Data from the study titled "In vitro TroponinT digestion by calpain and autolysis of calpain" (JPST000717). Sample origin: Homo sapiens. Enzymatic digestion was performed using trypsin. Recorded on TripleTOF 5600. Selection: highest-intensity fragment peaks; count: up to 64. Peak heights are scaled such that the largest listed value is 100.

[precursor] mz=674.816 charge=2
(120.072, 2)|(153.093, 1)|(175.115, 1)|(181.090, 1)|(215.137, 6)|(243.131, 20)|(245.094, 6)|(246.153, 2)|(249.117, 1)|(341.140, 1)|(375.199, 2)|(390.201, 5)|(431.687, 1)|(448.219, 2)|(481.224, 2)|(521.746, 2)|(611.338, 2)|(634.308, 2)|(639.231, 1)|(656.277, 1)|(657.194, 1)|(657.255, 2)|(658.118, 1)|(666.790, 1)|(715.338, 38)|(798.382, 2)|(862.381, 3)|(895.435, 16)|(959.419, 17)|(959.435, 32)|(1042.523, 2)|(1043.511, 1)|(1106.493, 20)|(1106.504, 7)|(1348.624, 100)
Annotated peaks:
mz,ion
246.153,y(2) +AR
375.199,y(3) +E
715.338,y(6) +PNE
862.381,y(7) +M(+15.99)
431.687,y(7)(2+)
959.419,y(8) +P
1106.493,y(9) +F
243.131,b(2) +IE
390.201,b(3) +F
215.137,a(2)
1348.624,precursor
Top candidate: IEFPM(+15.99)PNEEAR
Probability correct: 99%
Could also be: nothing close
Mods: oxidation on M5; Molecular formula: C58H89N15O20S; Bonds covered: 6 of 10; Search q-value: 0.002; Protein: 26S proteasome regulatory subunit 6A (PSMC3, P17980); Organism: Homo sapiens; Precursor neutral mass: 1347.617 Da